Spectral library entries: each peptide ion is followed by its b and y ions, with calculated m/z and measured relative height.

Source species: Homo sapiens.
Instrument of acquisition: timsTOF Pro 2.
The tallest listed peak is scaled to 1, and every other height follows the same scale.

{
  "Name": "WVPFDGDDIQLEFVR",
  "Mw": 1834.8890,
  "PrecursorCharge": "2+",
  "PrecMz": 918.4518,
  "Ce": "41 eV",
  "peaks": {"286.155": [0.720, "b2"],"383.208": [0.650, "b3"],"421.256": [0.833, "y3"],"530.276": [0.564, "b4"],"550.298": [0.333, "y4"],"645.303": [0.425, "b5"],"663.382": [0.914, "y5"],"702.325": [0.365, "b6"],"791.441": [0.532, "y6"],"904.525": [0.570, "y7"],"1019.552": [0.457, "y8"],"1134.579": [0.521, "y9"],"1191.600": [1.000, "y10"],"1286.605": [0.365, "b11"],"1306.627": [0.677, "y11"],"1453.696": [0.323, "y12"],"1550.749": [0.688, "y13"]}
}

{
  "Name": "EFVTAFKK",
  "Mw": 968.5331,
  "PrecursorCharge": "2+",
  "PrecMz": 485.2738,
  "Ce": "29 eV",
  "peaks": {"277.118": [0.574, "b2"],"422.276": [0.536, "y3"],"493.313": [0.853, "y4"],"548.271": [1.000, "b5"],"594.361": [0.558, "y5"],"693.429": [0.623, "y6"],"840.498": [0.721, "y7"]}
}

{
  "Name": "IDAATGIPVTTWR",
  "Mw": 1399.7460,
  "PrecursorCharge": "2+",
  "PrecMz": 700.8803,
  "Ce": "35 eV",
  "peaks": {"300.155": [0.382, "b3"],"371.193": [0.323, "b4"],"462.246": [0.179, "y3"],"472.240": [0.502, "b5"],"529.262": [0.305, "b6"],"563.294": [0.235, "y4"],"642.346": [0.765, "b7"],"662.362": [0.184, "y5"],"759.415": [1.000, "y6"],"838.467": [0.289, "b9"],"872.499": [0.208, "y7"],"929.520": [0.315, "y8"],"939.515": [0.345, "b10"],"1030.568": [0.265, "y9"],"1101.605": [0.203, "y10"],"1172.642": [0.187, "y11"]}
}